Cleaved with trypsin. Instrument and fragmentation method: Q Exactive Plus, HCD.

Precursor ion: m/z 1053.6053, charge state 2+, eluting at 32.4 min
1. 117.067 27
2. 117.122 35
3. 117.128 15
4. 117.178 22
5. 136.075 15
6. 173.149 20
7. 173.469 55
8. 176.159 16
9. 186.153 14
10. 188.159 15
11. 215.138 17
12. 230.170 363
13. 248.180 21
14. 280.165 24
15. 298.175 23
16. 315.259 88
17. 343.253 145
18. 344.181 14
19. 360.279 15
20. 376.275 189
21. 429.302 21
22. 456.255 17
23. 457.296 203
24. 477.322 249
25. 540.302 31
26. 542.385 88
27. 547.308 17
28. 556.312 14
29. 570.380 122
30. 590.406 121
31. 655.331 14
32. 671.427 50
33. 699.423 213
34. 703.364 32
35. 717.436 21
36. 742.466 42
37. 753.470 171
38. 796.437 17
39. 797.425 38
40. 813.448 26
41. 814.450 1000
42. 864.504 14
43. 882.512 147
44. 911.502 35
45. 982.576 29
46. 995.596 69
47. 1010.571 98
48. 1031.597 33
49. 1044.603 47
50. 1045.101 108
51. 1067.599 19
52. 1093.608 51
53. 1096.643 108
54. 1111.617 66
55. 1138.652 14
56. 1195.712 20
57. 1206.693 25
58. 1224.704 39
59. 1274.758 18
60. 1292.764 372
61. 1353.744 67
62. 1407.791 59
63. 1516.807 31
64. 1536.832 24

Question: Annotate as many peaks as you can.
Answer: {"376.275": "y1 +K[+229.1629]", "477.322": "y2 +T", "590.406": "y3 +I", "753.470": "y4 +Y", "882.512": "y5 +E", "995.596": "y6 +I", "1096.643": "y7 +T", "1195.712": "y8 +V", "1292.764": "y9 +P", "1407.791": "y10 +D", "1536.832": "y11 +E", "343.253": "b1 +[+229.1629]-L", "457.296": "b2 +N", "570.380": "b3 +L", "699.423": "b4 +E", "814.450": "b5 +D", "911.502": "b6 +P", "1010.571": "b7 +V", "1111.617": "b8 +T", "1224.704": "b9 +I", "1353.744": "b10 +E", "1516.807": "b11 +Y", "864.504": "y5-H2O", "1274.758": "y9-H2O", "796.437": "b5-H2O", "797.425": "b5-NH3", "1093.608": "b8-H2O", "1206.693": "b9-H2O", "315.259": "a1", "429.302": "a2", "542.385": "a3", "671.427": "a4", "982.576": "a7", "1044.603": "p-H2O^2+", "1045.101": "p-NH3^2+", "215.138": "internal TI", "280.165": "internal PVT-H2O", "298.175": "internal PVT", "344.181": "internal TIE", "540.302": "internal PVTIE", "703.364": "internal PVTIEY", "136.075": "Y immonium", "230.170": "whole tag"}

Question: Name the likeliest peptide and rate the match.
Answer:
1. [+229.1629]-LNLEDPVTIEYITK[+229.1629]	99%